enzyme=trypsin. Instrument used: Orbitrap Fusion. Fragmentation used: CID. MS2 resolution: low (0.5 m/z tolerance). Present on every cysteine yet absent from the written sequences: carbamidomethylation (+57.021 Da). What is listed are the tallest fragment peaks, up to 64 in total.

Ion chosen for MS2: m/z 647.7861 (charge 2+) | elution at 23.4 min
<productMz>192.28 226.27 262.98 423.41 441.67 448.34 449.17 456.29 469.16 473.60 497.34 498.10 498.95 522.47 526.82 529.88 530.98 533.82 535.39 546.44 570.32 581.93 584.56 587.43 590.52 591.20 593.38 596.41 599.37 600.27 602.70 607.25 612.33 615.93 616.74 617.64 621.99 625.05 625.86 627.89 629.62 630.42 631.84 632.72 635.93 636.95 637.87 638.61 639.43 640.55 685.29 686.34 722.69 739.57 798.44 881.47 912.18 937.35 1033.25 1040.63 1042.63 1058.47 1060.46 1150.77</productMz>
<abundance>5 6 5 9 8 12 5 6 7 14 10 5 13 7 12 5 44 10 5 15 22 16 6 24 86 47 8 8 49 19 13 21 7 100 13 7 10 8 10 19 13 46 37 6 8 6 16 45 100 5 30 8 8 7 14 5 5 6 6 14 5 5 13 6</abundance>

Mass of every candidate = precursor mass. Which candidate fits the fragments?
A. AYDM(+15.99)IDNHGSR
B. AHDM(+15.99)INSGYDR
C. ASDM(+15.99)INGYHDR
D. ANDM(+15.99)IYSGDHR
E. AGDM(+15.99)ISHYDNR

Best fit: A
Matching b and y ions: 10 for A, 2 for B, 3 for C, 3 for D and 2 for E.

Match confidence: 99%
Matched peaks: {"638.61": "p-H2O^2", "530.98": "y9^2", "685.29": "y6", "570.32": "y5", "798.44": "y7", "473.60": "y8^2", "1060.46": "y9", "497.34": "b4", "686.34": "y6 isotope", "612.33": "y10^2", "469.16": "a4", "456.29": "y4", "1033.25": "b9", "1042.63": "y9-H2O"}